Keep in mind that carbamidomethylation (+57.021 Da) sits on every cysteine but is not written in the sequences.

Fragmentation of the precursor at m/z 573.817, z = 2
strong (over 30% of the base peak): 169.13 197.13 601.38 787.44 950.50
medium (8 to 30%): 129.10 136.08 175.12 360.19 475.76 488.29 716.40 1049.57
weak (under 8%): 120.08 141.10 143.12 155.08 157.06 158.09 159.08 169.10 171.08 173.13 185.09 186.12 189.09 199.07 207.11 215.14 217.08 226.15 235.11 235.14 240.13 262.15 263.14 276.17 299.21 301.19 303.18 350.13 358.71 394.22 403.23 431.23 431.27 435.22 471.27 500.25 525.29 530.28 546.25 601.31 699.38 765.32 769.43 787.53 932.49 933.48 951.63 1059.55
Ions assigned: 175.12: y1 | 303.18: y3 | 431.27: y4 | 488.29: y5 | 601.38: y6 | 301.19: y6++ | 716.40: y7 | 358.71: y7++ | 787.44: y8 | 394.22: y8++ | 950.50: y9 | 475.76: y9++ | 1049.57: y10 | 525.29: y10++ | 197.13: b2 | 360.19: b3 | 431.23: b4 | 546.25: b5 | 158.09: y1-NH3 | 471.27: y5-NH3 | 699.38: y7-NH3 | 769.43: y8-H2O | 932.49: y9-H2O | 933.48: y9-NH3 | 169.13: a2 | 403.23: a4 | 186.12: GK internal | 207.11: YA-CO internal | 235.11: YA internal | 235.14: VY-CO internal | 263.14: VY internal | 299.21: LGK internal | 350.13: YAD internal | 136.08: imm(Y)
Candidate sequences:
1. PVYADLGKGAR (very strong)
Modified residues: none
Chemical formula: C51H83N15O15
Explained intensity: 89%
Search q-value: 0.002
From protein: Voltage-dependent anion-selective channel protein (P82945)
Location: 3-13
Cleavage: one end was not made by the enzyme
Residues the ladder does not order: G9-A10

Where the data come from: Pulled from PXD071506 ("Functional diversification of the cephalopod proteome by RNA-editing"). The study's record names Homo sapiens and Doryteuthis pealeii. Digestion: trypsin. Spectra from Orbitrap Exploris 480, fragmentation method HCD.